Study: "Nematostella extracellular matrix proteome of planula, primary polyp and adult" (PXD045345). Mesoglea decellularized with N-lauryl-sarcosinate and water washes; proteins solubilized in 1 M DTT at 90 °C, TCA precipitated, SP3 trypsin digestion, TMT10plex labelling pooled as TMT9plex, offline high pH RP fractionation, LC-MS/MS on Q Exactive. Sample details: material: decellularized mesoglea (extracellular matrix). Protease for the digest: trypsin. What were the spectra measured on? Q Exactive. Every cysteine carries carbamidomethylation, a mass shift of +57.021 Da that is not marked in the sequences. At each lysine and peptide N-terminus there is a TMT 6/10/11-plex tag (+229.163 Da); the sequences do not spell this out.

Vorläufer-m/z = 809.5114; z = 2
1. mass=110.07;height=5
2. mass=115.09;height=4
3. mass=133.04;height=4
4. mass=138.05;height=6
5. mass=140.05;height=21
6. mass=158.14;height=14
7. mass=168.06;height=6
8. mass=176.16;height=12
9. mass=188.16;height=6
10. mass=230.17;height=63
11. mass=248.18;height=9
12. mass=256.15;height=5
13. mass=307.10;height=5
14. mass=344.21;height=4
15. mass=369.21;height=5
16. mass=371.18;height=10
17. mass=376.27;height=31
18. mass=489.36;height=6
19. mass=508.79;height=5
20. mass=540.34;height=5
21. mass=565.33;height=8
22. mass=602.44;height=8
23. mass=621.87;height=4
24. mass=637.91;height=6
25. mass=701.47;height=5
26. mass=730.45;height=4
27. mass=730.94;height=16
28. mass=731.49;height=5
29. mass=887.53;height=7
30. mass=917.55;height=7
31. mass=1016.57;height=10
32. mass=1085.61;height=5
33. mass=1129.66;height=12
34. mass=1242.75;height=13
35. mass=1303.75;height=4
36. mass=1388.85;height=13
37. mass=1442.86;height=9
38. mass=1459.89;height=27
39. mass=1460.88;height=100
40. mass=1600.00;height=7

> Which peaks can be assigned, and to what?
m/z 376.27: y(1)
m/z 489.36: y(2)
m/z 602.44: y(3)
m/z 731.49: y(4)
m/z 917.55: y(6)
m/z 637.91: y(7)^2
m/z 344.21: b(1)
m/z 701.47: b(2)
m/z 887.53: b(4)
m/z 1016.57: b(5)
m/z 508.79: b(5)^2
m/z 1129.66: b(6)
m/z 565.33: b(6)^2
m/z 1242.75: b(7)
m/z 621.87: b(7)^2
m/z 230.17: whole tag

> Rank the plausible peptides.
NKGEELIK 0.99

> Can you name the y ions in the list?
y1, y2, y3, y4, y6 and y7.

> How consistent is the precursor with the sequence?
theoretical_mz=809.5108; error=+0.8 ppm.

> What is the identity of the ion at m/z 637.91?
mz=637.91; ion=y(7)^2; description=the last 7 residues (KGEELIK), charge 2+

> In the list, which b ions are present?
b1, b2, b4, b5, b6 and b7.